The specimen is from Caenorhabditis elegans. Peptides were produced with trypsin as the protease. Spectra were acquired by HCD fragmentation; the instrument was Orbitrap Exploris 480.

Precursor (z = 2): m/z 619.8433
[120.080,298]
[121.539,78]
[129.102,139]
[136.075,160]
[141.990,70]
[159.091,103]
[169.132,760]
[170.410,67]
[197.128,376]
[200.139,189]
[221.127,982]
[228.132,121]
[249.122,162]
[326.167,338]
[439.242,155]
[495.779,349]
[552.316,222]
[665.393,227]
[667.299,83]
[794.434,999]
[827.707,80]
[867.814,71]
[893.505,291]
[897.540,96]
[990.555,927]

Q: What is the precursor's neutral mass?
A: With 1.00728 as the proton mass, (m/z − 1.00728) × 2 = 1237.672 Da.

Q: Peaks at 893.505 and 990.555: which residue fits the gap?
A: Subtraction gives 97.050, which matches the residue mass of proline (P) (97.053).

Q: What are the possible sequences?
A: TFPVEILYTR
Conf.: 0.99

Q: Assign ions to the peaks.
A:
immonium F 120.080
immonium Y 136.075
internal-PV-CO 169.132
internal-PV 197.128
a2 221.127
b2 249.122
internal-PVE 326.167
y8(2+) 495.779
y4 552.316
y5 665.393
y6 794.434
y7 893.505
y8 990.555

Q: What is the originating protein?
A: Probable pre-mRNA-splicing factor ATP-dependent RNA helicase mog-5 (mog-5, Q09530), residues 716 to 725.

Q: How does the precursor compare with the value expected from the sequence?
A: Theoretical m/z 619.8426; mass error +1.1 ppm.

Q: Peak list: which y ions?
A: y4, y5, y6, y7 and y8.

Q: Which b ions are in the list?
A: b2.